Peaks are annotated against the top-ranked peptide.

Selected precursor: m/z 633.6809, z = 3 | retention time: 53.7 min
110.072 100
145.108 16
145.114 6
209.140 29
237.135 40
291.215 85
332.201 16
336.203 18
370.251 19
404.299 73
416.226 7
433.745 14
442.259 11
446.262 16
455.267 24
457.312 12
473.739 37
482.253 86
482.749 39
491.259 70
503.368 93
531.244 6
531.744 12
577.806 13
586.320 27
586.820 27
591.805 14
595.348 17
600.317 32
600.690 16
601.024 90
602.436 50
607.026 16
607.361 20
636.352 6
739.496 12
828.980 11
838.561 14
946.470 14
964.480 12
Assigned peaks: 110.072 [imm(H)], 503.368 [y(3)], 601.024 [precursor-H3PO4+++], 482.253 [b(7)-H3PO4++], 291.215 [y(1)], 404.299 [y(2)], 602.436 [y(4)], 237.135 [int VH], 600.317 [b(9)-H3PO4++], 209.140 [int VH-CO], 370.251 [y(5)++], 336.203 [int VHV], 145.108 [whole tag], 332.201 [b(4)-H3PO4++], 838.561 [y(6)], 457.312 [b(2)], 739.496 [y(5)], 531.244 [b(7)++]
Putative IDs:
1) [+144.1021]-RRHS[+79.9663]GQDVHVVLK[+144.1021] (very strong, 99%)
Modifications: an iTRAQ 4-plex tag on the N-terminus, phosphorylation on S4 and an iTRAQ 4-plex tag on K13; Formula: C73[13C]6H136N27[15N]2O23P; Precursor mass error: -1.8 ppm; Matched intensity: 65%; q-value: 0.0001; Species: Mus musculus; Order not fixed by the main ion series: R1-R2, H3-D7

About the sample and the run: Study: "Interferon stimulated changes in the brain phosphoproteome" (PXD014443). Source species: Mus musculus. The sample: material: primary astrocytes; extract: singly phosphorylated peptides; fraction: 2. The protease used was trypsin. These spectra were measured on Q Exactive.